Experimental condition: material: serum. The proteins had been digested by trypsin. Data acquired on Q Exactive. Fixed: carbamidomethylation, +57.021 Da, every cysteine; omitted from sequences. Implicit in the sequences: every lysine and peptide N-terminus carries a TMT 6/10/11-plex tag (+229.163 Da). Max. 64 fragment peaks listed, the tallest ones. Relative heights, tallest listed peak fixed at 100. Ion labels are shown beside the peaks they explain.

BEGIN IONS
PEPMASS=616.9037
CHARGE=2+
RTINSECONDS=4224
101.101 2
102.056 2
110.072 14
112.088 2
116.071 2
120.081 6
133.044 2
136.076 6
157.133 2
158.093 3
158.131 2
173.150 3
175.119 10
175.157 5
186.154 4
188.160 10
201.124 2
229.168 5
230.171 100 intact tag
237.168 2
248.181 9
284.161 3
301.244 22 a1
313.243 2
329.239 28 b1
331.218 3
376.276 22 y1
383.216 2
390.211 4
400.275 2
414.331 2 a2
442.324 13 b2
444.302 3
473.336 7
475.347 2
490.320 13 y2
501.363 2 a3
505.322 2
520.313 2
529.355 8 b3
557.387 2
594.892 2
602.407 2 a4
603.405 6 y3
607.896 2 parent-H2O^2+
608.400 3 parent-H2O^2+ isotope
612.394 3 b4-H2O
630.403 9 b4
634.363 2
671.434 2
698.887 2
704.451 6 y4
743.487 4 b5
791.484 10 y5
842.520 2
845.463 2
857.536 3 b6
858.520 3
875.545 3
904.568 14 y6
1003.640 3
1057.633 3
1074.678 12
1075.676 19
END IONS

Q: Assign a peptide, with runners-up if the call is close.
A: VLSTINK
Posterior probability: 99%

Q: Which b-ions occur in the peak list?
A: b1, b2, b3, b4, b5 and b6.

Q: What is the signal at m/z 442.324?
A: Assignment for m/z 442.324: b2, i.e. the first 2 residues (VL), charge 1+.

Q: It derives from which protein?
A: Apolipoprotein B (APOB, E1BNR0), residues 3314 to 3320; the same sequence is also encoded elsewhere (other genes: 1).